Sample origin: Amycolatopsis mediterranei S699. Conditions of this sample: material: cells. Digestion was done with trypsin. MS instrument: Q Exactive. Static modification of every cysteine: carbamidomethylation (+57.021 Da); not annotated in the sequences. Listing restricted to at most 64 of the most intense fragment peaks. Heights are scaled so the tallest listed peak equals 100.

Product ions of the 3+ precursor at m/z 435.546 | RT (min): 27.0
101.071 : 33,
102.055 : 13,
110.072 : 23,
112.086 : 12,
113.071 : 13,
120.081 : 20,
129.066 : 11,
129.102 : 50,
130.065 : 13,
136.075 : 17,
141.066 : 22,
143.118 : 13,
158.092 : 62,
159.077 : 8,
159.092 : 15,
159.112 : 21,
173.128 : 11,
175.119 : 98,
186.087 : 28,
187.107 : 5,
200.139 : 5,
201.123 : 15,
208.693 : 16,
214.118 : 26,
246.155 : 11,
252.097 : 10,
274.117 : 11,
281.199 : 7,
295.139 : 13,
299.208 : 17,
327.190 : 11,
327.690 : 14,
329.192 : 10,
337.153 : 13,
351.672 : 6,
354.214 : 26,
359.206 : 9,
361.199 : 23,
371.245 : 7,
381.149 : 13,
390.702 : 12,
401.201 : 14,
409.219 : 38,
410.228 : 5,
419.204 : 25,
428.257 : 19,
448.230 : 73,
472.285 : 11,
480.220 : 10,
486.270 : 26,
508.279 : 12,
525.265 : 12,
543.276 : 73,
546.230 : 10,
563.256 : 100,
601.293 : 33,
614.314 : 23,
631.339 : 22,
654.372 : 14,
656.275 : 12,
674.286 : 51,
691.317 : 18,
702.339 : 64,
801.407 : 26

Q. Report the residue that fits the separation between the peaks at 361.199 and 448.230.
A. A difference of 87.031 is observed; it matches serine (S), residue mass 87.032.

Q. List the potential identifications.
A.
#1 KAVEDAQDSWR (99%)

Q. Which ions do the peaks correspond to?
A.
101.071 → immonium Q
102.055 → immonium E
112.086 → immonium R-NH3
158.092 → y1-NH3
159.092 → immonium W
175.119 → y1
200.139 → b2
274.117 → int. SW
281.199 → b3-H2O
299.208 → b3
337.153 → y5-H2O++
361.199 → y2
448.230 → y3
525.265 → b5-H2O
543.276 → b5
546.230 → y4-NH3
563.256 → y4
614.314 → b6
674.286 → y5-NH3
691.317 → y5

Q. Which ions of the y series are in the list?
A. y1, y2, y3, y4 and y5.